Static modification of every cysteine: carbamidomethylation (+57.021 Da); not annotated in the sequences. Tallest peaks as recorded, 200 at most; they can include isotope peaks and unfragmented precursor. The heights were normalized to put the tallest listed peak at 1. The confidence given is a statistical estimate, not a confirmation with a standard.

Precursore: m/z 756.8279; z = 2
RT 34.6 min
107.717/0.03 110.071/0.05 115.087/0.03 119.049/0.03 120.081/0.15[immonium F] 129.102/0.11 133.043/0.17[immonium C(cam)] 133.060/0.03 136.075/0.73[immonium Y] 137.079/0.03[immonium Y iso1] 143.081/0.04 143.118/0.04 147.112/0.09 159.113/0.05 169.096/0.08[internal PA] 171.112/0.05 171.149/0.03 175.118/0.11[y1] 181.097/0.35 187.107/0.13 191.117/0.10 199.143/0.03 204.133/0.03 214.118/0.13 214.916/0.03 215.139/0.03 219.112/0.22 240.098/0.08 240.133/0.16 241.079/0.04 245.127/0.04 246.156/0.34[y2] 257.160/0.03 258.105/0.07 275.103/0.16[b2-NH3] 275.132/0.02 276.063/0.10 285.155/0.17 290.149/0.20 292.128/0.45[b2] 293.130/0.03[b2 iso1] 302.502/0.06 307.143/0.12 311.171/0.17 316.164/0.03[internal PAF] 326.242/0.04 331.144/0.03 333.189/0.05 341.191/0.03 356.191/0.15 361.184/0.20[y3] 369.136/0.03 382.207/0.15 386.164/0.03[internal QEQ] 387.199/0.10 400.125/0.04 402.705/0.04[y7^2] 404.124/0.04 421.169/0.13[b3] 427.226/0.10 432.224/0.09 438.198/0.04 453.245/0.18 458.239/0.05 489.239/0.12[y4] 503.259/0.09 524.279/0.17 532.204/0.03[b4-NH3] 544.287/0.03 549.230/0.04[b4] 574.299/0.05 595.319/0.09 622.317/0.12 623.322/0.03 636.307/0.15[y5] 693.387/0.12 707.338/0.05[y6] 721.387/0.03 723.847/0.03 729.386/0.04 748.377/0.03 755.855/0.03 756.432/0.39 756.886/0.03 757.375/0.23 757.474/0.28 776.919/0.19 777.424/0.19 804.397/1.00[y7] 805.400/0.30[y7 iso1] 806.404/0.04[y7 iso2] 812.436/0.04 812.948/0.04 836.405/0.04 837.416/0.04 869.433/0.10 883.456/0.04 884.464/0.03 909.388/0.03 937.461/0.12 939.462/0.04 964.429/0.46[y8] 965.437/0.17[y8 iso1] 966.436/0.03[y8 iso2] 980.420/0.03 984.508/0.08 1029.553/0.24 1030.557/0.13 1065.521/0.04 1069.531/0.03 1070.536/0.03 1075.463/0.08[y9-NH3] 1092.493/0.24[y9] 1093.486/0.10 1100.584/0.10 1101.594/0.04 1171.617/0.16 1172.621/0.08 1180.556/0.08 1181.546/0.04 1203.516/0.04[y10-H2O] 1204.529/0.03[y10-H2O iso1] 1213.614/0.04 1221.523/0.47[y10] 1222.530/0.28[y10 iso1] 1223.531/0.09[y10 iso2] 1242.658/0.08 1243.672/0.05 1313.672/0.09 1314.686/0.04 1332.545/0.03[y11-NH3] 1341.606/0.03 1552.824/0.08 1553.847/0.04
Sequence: YQEQCPAFQDAR
Probability correct: 0.99
Calculated monoisotopic mass: 1511.6463 Da
Matched intensity: 43%
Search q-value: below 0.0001
From protein: Soluble NSF attachment protein (A0A7M7QDW3)
Looks chimeric with: FAAAAAAAAPAAAAAAPAAEKKEEK, 3+, precursor 756.74. Ions: y1 147.112, b2 219.112, b3 290.149, b5 432.224, b6 503.259, b7 574.299, b11 884.464, y9 1029.553, y10 1100.584, y12 1242.658, y16 1552.824

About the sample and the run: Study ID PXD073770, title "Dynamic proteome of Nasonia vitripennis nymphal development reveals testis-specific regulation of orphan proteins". Species: Nasonia vitripennis. Digest: trypsin. The data come from Q Exactive HF.